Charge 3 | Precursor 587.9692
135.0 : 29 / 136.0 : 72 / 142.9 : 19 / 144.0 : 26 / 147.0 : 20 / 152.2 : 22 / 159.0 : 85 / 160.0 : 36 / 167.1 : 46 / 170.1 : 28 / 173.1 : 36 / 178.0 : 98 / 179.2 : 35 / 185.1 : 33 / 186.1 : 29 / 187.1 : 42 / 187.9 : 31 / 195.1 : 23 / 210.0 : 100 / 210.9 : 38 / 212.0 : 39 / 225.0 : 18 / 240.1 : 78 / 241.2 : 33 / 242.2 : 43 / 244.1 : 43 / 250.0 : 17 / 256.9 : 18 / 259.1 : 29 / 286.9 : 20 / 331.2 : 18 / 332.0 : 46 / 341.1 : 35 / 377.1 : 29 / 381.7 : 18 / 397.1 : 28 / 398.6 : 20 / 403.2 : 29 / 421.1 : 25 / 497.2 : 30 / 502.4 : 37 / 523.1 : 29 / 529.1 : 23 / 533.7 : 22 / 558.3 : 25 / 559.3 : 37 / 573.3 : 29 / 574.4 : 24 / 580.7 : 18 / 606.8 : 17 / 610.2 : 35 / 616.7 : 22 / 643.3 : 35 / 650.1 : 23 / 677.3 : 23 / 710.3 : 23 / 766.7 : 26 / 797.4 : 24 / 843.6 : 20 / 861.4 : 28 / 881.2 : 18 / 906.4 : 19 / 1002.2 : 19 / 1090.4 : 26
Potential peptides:
  DNPQTHYYAVAVAK(+57.02)K - 50%
  DNPQTHYYAVAVAKK(+57.02) - 40%
Too few site-determining ions to place the modification firmly.
Peak labels, taking the likeliest candidate:
147.0 → y1
332.0 → y2
403.2 → y3
502.4 → y4
573.3 → y5
906.4 → y8
1090.4 → b9
136.0 → Imm-Y

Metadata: The digest was prepared with trypsin. Fragmented using HCD. The fragment scans are low resolution (about ±0.5 m/z).